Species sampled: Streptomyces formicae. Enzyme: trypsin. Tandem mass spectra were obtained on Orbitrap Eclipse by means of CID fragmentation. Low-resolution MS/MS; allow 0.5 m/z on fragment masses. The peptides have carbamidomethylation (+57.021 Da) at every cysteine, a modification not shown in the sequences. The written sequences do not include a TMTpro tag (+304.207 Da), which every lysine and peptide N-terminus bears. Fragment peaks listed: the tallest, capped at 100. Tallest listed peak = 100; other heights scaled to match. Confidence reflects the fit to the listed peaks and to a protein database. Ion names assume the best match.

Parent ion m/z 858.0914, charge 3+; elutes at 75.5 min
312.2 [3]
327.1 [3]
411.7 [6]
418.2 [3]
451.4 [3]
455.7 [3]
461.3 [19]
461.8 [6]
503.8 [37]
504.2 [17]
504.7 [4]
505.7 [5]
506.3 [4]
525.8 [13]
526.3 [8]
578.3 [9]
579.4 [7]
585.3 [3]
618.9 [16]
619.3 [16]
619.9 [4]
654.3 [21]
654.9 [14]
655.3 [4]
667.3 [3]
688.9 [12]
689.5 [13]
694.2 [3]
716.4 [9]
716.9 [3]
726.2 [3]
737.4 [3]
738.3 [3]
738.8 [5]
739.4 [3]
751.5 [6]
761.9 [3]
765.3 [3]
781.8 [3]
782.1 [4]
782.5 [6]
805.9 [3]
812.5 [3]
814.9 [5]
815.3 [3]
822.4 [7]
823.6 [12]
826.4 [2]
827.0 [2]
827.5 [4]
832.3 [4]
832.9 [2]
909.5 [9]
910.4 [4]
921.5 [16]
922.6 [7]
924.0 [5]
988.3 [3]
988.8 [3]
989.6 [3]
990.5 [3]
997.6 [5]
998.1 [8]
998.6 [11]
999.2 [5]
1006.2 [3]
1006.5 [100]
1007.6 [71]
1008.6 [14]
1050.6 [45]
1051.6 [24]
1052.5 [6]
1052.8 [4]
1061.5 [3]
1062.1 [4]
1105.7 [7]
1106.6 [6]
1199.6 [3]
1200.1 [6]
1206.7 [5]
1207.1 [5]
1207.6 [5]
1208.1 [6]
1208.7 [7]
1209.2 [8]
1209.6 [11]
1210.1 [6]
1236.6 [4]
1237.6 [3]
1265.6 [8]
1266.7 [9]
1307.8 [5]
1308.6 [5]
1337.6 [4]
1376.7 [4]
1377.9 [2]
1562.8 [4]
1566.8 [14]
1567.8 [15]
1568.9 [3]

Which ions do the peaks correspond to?
y2 +HR = 312.2, y5 +SGE = 585.3, y8 +GGI = 812.5, y9 +P = 909.5, y10 +P = 1006.5, y10²⁺ = 503.8, y11 +V = 1105.7, y12 +C = 1265.6, y14²⁺ +WA = 761.9, y15²⁺ +E = 826.4, b4 = 751.5, b5 +A = 822.4, b6 +V = 921.5, b6²⁺ = 461.3, b7 +E = 1050.6, b7²⁺ = 525.8, b8 +W = 1236.6, b8²⁺ = 618.9, b9 +A = 1307.8, b11 +CV = 1566.8, b20²⁺ = 1199.6, y7-H2O = 737.4, b12-H2O²⁺ = 823.6, y9+i = 910.4, b6+i = 922.6, y10+i = 1007.6, b7+i = 1051.6, y11+i = 1106.6, b8+i = 1237.6, b11+i = 1567.8

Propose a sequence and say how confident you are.
- GPYEAVEWACVPPGGISGEHR: 99%

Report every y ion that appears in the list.
y2, y5, y8, y9, y10, y11, y12, y14 and y15.

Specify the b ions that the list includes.
b4, b5, b6, b7, b8, b9, b11 and b20.

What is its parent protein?
Cupin type-2 domain-containing protein (KY5_0703, A0A291Q1W4), residues 39 to 59.